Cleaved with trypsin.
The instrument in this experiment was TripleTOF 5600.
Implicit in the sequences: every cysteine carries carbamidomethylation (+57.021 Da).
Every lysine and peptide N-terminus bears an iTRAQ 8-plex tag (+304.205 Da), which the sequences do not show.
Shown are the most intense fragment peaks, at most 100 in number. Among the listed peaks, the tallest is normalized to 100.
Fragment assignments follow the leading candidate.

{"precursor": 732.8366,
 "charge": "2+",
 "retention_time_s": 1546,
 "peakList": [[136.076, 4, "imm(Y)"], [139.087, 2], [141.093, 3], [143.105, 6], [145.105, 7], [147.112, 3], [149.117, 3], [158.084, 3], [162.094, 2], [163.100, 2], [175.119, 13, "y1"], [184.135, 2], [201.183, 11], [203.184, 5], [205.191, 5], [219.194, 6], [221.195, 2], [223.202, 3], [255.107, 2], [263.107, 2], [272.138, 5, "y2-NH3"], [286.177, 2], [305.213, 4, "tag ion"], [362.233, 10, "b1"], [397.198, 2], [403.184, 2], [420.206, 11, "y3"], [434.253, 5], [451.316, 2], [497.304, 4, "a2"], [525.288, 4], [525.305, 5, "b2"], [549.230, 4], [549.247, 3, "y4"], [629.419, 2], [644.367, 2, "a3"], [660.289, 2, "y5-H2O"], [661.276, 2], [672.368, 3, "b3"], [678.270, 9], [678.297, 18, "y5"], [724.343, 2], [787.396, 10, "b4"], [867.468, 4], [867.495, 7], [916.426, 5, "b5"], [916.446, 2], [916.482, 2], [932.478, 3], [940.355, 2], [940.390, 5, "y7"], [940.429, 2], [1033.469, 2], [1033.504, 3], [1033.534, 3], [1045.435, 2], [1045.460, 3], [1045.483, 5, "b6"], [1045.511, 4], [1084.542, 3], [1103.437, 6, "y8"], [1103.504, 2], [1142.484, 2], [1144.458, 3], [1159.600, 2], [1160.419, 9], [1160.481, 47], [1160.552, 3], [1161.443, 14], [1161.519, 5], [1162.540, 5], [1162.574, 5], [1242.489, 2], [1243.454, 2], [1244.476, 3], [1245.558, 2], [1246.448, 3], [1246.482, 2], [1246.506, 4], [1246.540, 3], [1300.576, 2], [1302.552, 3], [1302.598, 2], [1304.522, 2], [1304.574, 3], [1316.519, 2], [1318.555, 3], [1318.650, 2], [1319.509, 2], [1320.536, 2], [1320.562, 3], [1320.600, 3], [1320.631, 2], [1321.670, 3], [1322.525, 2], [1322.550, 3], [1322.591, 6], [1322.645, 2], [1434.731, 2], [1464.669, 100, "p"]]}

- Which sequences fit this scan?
  GYFDEEMNR
Match probability: 0.99